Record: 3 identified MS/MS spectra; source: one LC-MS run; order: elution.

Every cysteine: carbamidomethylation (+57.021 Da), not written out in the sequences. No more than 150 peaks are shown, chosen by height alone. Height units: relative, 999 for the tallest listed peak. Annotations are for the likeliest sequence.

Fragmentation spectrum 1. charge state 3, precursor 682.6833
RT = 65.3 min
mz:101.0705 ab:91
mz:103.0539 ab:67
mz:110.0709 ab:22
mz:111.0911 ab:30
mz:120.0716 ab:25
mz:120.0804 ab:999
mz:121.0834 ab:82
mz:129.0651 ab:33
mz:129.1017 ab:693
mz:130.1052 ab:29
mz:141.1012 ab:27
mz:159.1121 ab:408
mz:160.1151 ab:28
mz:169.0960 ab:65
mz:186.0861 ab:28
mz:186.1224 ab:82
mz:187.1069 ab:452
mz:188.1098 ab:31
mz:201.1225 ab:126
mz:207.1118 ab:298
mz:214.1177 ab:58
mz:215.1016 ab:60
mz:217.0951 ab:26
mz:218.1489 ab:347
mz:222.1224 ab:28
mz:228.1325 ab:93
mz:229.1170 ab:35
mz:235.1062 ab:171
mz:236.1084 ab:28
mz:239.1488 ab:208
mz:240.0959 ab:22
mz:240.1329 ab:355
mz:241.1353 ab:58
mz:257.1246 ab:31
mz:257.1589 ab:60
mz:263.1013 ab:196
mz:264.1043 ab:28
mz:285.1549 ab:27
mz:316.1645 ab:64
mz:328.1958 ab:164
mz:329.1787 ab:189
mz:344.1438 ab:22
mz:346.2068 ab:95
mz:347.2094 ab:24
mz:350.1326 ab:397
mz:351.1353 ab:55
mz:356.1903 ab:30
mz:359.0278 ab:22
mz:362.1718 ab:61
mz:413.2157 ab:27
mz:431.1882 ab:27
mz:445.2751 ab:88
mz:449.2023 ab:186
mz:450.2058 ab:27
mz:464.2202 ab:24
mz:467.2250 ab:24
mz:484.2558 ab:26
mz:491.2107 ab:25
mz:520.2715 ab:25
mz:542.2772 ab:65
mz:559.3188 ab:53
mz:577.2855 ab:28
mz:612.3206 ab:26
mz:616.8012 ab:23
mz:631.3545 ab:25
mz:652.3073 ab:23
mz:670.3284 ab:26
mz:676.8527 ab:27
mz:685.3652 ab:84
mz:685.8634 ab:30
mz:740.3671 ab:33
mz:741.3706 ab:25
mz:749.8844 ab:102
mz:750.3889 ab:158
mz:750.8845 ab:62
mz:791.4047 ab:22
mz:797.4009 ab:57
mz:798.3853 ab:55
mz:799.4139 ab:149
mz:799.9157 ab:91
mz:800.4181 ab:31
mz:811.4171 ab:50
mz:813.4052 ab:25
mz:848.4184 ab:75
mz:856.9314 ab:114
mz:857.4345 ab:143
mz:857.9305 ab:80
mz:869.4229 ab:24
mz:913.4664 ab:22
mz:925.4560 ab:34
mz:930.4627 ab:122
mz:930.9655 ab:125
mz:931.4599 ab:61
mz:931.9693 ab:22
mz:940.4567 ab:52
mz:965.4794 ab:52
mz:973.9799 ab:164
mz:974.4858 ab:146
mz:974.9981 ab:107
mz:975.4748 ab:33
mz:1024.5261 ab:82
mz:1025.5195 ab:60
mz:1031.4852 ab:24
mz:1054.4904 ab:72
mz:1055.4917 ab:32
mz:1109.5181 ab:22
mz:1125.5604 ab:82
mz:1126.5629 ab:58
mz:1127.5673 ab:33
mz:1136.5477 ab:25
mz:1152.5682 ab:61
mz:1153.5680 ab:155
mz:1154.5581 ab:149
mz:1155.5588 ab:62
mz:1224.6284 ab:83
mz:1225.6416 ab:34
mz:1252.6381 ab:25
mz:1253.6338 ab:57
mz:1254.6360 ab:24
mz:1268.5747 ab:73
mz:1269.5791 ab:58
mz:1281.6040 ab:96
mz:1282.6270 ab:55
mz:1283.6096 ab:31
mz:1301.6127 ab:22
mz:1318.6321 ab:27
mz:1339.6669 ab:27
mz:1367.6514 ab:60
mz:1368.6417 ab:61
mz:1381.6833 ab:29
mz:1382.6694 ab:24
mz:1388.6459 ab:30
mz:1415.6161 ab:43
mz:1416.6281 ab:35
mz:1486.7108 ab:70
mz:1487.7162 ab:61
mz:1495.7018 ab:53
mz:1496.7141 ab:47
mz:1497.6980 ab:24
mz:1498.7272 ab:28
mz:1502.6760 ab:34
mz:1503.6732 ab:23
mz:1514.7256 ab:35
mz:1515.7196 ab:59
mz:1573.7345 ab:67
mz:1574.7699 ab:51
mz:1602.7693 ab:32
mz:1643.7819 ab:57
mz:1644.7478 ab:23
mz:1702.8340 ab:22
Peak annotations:
218.15,y2 +KA
346.21,y3 +Q
445.28,y4 +V
559.32,y5 +N
685.37,y14^2
749.88,y15^2 +E
799.41,y16^2 +V
856.93,y17^2 +D
930.46,y18^2 +F
973.98,y19^2 +S
187.11,b2 +VS
449.20,b4 +FD
201.12,y2-17
328.20,y3-18
329.18,y3-17
1224.63,y13-17
676.85,y14-17^2
848.42,y17-17^2
965.48,y19-17^2
169.10,b2-18
316.16,b3-18
431.19,b4-18
159.11,a2
129.07,internal-GA
186.09,internal-QG
186.12,internal-NV-28
207.11,internal-SF-28
214.12,internal-NV
215.10,internal-DV
217.10,internal-SF-18
228.13,internal-VQ
229.12,internal-VE
235.11,internal-SF
257.12,internal-QGA
257.16,internal-QK
263.10,internal-FD
285.15,internal-ANV
344.14,internal-DVE
350.13,internal-SFD
356.19,internal-AANV
362.17,internal-FDV
413.22,internal-ANVQ
491.21,internal-FDVE
101.07,Imm-Q
120.08,Imm-F
121.08,Imm-F+i
160.12,a2+i
188.11,b2+i
236.11,internal-SF+i
264.10,internal-FD+i
347.21,y3+i
351.14,internal-SFD+i
450.21,b4+i
685.86,y14^2+i
750.39,y15^2+i
750.88,y15^2+2i
799.92,y16^2+i
800.42,y16^2+2i
857.43,y17^2+i
857.93,y17^2+2i
930.97,y18^2+i
931.46,y18^2+2i
931.97,y18^2+3i
974.49,y19^2+i
1225.64,y13-17+i
Sequences that fit:
* VSFDVEQGARGAQAANVQKA (99%)
Theoretical neutral mass: 2045.0290 Da
Error: -0.5 ppm

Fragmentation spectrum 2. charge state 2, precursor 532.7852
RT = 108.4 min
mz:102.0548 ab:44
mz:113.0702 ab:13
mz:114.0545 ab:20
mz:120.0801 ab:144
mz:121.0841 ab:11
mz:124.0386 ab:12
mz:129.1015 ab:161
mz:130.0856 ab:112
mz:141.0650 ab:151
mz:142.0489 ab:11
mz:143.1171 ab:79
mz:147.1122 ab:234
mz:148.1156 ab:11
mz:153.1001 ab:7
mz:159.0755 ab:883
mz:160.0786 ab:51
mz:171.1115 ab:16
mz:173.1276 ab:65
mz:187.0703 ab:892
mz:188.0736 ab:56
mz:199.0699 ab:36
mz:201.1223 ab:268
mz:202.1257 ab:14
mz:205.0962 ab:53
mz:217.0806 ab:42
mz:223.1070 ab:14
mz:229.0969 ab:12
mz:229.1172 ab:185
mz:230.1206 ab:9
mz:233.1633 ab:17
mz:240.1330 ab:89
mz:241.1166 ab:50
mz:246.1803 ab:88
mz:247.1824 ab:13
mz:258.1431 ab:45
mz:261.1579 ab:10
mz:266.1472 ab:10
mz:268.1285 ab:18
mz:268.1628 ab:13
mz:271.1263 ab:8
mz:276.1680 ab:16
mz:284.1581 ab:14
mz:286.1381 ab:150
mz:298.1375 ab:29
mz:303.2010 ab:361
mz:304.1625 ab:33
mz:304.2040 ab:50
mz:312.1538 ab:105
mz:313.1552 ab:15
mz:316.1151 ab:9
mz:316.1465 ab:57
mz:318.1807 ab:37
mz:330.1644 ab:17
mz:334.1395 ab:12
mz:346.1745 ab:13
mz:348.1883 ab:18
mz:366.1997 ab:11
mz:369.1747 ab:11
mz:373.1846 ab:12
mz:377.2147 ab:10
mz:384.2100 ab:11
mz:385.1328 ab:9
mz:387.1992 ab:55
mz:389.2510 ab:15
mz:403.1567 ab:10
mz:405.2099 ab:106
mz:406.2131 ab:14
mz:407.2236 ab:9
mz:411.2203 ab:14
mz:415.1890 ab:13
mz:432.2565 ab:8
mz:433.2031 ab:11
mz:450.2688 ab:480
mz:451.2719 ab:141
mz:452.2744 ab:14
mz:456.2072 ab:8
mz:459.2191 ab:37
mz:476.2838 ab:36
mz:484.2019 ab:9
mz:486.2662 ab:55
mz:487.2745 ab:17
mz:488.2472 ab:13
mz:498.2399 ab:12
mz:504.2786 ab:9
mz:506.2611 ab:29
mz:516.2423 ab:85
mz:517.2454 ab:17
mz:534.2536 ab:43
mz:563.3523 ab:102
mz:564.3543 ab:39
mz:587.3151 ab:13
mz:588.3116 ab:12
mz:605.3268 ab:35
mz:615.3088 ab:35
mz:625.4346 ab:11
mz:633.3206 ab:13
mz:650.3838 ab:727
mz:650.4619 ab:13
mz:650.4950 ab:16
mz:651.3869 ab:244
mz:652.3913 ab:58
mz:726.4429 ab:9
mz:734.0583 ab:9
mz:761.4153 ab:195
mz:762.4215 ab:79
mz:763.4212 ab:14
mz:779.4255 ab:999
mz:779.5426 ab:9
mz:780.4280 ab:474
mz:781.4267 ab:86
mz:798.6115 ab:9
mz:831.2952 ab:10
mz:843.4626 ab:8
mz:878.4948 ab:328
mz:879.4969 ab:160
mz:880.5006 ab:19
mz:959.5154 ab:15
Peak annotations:
147.11,y1 +K
246.18,y2 +V
303.20,y3 +G
450.27,y4 +F
563.35,y5 +I
650.38,y6 +S
779.43,y7 +E
878.49,y8 +V
187.07,b2 +DA
286.14,b3 +V
129.10,y1-18
130.09,y1-17
432.26,y4-18
761.42,y7-18
268.13,b3-18
484.20,b5-18
159.08,a2
258.14,a3
143.12,internal-AV-28
171.11,internal-AV
173.13,internal-SI-28
199.07,internal-ES-18
201.12,internal-SI
205.10,internal-FG
217.08,internal-ES
229.12,internal-VE
233.16,internal-IF-28
261.16,internal-IF
298.14,internal-VES-18
304.16,internal-FGV
312.15,internal-ESI-18
316.15,internal-VES
318.18,internal-IFG
330.16,internal-ESI
348.19,internal-SIF
405.21,internal-SIFG
102.05,Imm-E
120.08,Imm-F
121.08,Imm-F+i
148.12,y1+i
160.08,a2+i
188.07,b2+i
202.13,internal-SI+i
230.12,internal-VE+i
247.18,y2+i
304.20,y3+i
313.16,internal-ESI-18+i
406.21,internal-SIFG+i
451.27,y4+i
452.27,y4+2i
564.35,y5+i
651.39,y6+i
652.39,y6+2i
762.42,y7-18+i
763.42,y7-18+2i
780.43,y7+i
781.43,y7+2i
879.50,y8+i
880.50,y8+2i
Sequences that fit:
* DAVESIFGVK (99%)
Theoretical neutral mass: 1063.5550 Da
Error: +0.8 ppm

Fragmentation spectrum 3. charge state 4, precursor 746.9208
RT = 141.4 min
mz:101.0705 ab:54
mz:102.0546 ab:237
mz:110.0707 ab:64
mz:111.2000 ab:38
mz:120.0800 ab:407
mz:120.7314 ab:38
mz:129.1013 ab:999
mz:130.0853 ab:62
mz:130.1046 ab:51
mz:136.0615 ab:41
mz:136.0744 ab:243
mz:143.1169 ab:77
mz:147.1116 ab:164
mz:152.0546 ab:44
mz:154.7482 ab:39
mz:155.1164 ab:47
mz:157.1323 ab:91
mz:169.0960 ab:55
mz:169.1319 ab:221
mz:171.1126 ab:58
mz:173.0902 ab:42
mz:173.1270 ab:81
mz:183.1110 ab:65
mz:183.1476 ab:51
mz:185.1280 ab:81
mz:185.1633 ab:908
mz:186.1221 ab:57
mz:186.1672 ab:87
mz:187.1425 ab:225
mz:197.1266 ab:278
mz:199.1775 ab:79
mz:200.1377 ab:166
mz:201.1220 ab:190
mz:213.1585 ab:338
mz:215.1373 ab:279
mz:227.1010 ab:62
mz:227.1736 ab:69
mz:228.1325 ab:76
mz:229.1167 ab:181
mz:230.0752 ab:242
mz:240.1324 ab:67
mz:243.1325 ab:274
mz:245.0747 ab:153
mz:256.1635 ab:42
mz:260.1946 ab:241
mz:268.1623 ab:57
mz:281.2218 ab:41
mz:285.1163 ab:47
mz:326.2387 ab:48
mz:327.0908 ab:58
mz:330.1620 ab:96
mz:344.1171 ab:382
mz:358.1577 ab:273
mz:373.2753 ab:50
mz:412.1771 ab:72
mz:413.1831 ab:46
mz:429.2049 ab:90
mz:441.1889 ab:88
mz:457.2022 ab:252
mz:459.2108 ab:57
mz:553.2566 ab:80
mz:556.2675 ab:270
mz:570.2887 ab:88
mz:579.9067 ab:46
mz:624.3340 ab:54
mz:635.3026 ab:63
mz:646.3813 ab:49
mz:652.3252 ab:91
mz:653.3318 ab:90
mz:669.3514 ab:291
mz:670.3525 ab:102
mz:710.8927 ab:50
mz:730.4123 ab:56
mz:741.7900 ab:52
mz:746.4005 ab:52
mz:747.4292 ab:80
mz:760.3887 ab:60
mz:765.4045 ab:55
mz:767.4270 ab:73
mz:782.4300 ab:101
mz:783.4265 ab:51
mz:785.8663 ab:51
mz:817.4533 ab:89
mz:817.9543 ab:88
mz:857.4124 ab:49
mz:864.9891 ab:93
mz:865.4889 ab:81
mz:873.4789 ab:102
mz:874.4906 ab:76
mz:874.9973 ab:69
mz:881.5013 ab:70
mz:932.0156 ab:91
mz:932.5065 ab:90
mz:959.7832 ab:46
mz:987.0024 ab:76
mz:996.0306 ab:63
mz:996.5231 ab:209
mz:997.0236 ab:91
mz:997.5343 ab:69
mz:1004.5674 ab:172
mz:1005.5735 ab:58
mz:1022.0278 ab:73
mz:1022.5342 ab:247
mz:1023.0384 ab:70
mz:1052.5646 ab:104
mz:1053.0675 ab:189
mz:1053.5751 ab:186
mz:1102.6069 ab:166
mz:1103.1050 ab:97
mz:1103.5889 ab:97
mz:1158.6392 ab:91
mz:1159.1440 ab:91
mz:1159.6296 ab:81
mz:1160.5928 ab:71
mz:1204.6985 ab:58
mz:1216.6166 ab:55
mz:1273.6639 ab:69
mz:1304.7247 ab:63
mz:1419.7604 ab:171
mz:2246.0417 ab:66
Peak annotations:
147.11,y1 +K
260.19,y2 +L
373.28,y3 +I
187.14,y3^2
646.38,y6 +MAA
1004.57,y9 +TKE
1419.76,y13
817.45,y15^2 +TL
996.03,y18^2 +EDL
1052.56,y19^2 +L
1158.64,y21^2 +IV
213.16,b2 +VI
556.27,b5 +DNN
669.35,b6 +I
782.43,b7 +I
881.50,b8 +V
129.10,y1-18
130.09,y1-17
864.99,y16-18^2
652.33,b6-17
765.40,b7-17
185.16,a2
256.16,internal-AAI
326.24,internal-IIV
330.16,internal-DLT
344.12,internal-DNN
358.16,internal-LED
457.20,internal-IDNN
102.05,Imm-E
130.10,y1-18+i
186.17,a2+i
670.35,b6+i
783.43,b7+i
817.95,y15^2+i
865.49,y16-18^2+i
1005.57,y9+i
1053.07,y19^2+i
1053.58,y19^2+2i
1159.14,y21^2+i
Sequences that fit:
* VIDNNIIVLEDLTLDTAKTKEMAAILK (90%)
Theoretical neutral mass: 2983.6515 Da
Error: +0.9 ppm

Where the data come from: Biological source: Bacillus subtilis subsp. subtilis str. 168. Conditions of this sample: strain: 168 trp+; material: cells (intracellular proteins); extract: Lys-C digest; method: Q Exactive, HCD. Note that fragmentation was by HCD.